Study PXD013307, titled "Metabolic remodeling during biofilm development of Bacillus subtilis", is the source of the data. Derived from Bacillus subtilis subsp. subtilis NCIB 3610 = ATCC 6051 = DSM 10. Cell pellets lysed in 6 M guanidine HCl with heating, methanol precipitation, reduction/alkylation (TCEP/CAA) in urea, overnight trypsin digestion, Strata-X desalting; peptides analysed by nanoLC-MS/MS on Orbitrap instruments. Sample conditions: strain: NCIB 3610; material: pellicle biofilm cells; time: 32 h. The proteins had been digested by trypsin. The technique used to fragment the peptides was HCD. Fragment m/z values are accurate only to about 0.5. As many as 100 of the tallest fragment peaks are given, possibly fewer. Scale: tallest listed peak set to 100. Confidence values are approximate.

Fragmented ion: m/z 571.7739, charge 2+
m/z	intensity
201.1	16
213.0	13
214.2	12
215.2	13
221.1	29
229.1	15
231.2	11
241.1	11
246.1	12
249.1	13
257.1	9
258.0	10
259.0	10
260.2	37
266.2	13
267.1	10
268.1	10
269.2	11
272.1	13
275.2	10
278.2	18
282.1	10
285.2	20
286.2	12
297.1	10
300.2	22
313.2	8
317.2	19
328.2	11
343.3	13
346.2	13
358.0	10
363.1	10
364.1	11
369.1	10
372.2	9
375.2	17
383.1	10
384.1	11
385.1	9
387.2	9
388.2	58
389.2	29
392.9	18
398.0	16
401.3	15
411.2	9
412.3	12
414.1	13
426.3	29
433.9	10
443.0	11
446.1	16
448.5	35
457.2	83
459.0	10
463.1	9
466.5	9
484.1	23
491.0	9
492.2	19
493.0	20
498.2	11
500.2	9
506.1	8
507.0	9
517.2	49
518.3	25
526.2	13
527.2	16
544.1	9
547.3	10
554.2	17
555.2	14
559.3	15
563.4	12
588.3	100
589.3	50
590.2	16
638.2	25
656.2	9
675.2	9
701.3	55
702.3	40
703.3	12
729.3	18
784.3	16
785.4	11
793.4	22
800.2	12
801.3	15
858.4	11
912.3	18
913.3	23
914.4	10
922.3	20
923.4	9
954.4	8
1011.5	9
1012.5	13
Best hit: GYESM(ox)LADIK
Match probability: 90%
Calculated monoisotopic mass: 1141.5325 Da
Share of listed intensity explained: 9%
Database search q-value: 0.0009
Protein match: Protein YwqH (ywqH, P96720)
Organism: Bacillus subtilis
Observed mass: 1141.533 Da
Peak annotations:
* 221.1 = b2+
* 260.2 = y2+
* 375.2 = y3+
* 446.1 = y4+
* 559.3 = y5+
* 793.4 = y7+
* 922.3 = y8+
* 923.4 = y8+ iso1